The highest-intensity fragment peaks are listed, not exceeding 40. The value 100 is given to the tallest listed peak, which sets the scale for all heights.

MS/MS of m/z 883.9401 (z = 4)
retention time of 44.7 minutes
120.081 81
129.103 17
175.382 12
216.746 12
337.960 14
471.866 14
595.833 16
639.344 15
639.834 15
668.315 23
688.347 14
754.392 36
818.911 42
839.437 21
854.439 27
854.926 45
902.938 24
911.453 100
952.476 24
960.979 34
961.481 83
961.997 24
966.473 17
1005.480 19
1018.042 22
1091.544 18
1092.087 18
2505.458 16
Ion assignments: 595.833 is y10^2, 639.344 is y11^2, 754.392 is y13^2, 818.911 is y14^2, 854.439 is y15^2, 911.453 is y16^2, 960.979 is y17^2, 688.347 is b7, 902.938 is y16-NH3^2, 952.476 is y17-NH3^2, 120.081 is imm. F
First choice: TGEGMLVGNSSAFTFLVNAETESNPYVAARPFR
How sure: 90%
Calculated monoisotopic mass: 3531.7093 Da | Matched intensity: 51% | Bond coverage: 8 of 32 | From protein: 3-dehydroquinate synthase II family protein (C3Y92_17725, A0A4P6HQJ3) | Protein positions: 174-206 | Order not shown by the fragments: T1-V7, G8-L16, T21-E22, N24-R33

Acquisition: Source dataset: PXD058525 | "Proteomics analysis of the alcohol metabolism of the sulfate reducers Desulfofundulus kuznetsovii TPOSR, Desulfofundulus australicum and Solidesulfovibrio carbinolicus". The sample: material: cells; genotype: wild type; treatment: electron donor: ethanol; dose: 20 mM; medium: sulfate basal medium with cobalt and vitamin B12; time: mid-exponential phase. Digest: trypsin. Acquired on Orbitrap Exploris 480 with HCD.